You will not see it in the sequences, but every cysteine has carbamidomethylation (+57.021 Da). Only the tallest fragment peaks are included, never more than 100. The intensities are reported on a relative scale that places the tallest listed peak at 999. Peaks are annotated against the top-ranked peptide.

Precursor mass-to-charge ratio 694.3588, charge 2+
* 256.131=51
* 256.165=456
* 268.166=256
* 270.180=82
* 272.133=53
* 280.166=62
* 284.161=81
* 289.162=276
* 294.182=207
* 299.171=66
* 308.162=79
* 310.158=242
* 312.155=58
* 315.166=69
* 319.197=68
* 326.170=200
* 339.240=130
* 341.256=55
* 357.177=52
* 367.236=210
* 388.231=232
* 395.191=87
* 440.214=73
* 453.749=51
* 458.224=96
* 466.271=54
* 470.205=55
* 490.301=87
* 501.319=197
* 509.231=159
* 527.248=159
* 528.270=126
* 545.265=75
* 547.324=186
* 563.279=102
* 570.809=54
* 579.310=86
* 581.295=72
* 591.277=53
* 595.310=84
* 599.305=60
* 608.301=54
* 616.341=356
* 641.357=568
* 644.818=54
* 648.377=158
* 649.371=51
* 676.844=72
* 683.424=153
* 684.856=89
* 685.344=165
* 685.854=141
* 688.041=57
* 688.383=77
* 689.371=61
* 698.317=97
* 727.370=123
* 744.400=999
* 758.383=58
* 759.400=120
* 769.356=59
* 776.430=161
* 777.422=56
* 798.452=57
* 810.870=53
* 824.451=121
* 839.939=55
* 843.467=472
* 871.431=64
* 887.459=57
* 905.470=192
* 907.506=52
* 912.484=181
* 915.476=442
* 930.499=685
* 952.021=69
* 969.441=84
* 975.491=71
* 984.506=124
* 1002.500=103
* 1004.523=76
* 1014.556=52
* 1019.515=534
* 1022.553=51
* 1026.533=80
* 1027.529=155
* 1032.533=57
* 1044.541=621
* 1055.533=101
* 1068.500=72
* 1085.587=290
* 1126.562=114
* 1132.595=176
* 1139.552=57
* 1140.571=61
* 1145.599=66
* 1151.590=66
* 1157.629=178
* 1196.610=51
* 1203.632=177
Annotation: y2 +NR 289.16, y3 +V 388.23, y4 +L 501.32, y5 +D 616.34, y6 +Q 744.40, y7 +V 843.47, y8 +S 930.50, y9 +N 1044.54, y10 +L 1157.63, y10²⁺ 579.31, b4 458.22, y2-NH3 272.13, y6-NH3 727.37, y8-H2O 912.48, y9-H2O 1026.53, y10-NH3²⁺ 570.81, b3-H2O 326.17, b4-H2O 440.21, b5-H2O 527.25, p-NH3²⁺ 685.85, LNS internal 315.17, QDL internal 357.18
Peptide candidates:
#1 ETLNSVQDLVNR (99%)
Molecular formula: C57H98N18O22; Calculated monoisotopic mass: 1386.7103 Da; Error: -5.2 ppm; Intensity explained: 37%; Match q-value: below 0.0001; Taxon: Myxococcus xanthus; Measured neutral mass: 1386.703 Da

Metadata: Sample source (organism): Myxococcus xanthus. Recorded for this sample: material: cells; treatment: biotin 100 µM and cephalexin 35 µg/ml; time: 4 h; medium: 1% CTT liquid medium; extract: streptavidin enrichment of biotinylated proteins, on-bead tryptic digest. The proteins were cleaved with trypsin. Instrument and fragmentation method: Orbitrap Exploris 480, HCD.